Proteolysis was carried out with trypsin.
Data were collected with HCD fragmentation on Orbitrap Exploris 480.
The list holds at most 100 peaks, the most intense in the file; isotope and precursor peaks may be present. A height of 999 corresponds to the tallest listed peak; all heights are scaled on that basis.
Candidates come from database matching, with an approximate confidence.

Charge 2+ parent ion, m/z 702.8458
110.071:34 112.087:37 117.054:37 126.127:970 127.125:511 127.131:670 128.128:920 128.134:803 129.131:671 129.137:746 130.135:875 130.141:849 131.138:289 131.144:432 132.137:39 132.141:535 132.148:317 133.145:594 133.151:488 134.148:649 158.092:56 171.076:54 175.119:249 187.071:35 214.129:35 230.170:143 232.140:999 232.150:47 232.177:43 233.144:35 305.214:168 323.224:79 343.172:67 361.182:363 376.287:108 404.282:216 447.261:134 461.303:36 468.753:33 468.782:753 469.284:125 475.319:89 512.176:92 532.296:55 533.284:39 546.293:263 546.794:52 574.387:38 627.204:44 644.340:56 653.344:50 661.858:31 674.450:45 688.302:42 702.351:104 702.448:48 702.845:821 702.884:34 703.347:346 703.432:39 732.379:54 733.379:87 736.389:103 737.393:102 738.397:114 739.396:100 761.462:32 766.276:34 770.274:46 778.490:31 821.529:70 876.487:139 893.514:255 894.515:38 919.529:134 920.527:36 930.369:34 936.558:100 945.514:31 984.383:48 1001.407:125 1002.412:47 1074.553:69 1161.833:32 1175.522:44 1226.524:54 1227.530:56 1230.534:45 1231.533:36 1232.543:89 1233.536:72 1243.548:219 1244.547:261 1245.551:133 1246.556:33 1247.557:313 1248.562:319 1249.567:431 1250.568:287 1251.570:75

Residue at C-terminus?
R, arginine.

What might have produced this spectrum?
{"[+304.2071]-VAFRDC[+47.9847]EGR": "90%"}

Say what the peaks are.
mz,ion
112.087,imm R-17
126.127,reporter
127.125,reporter
127.131,reporter
128.128,reporter
128.134,reporter
129.131,reporter
129.137,reporter
130.135,reporter
130.141,reporter
131.138,reporter
131.144,reporter
132.137,reporter
132.141,reporter
132.148,reporter
133.145,reporter
133.151,reporter
134.148,reporter
158.092,y1-17
175.119,y1
214.129,y2-18
232.140,y2
233.144,y2 isotope
305.214,intact tag
343.172,y3-18
361.182,y3
376.287,a1
404.282,b1
447.261,b5(2+)
475.319,b2
512.176,y4
627.204,y5
702.845,p(2+)
703.347,p(2+) isotope
761.462,b4-17
766.276,y6-17
778.490,b4
876.487,b5-17
893.514,b5
894.515,b5 isotope
930.369,y7
984.383,y8-17
1001.407,y8
1002.412,y8 isotope

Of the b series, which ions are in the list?
b1, b2, b4 and b5.

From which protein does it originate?
Fascin (FSCN1, Q16658), residues 221 to 229.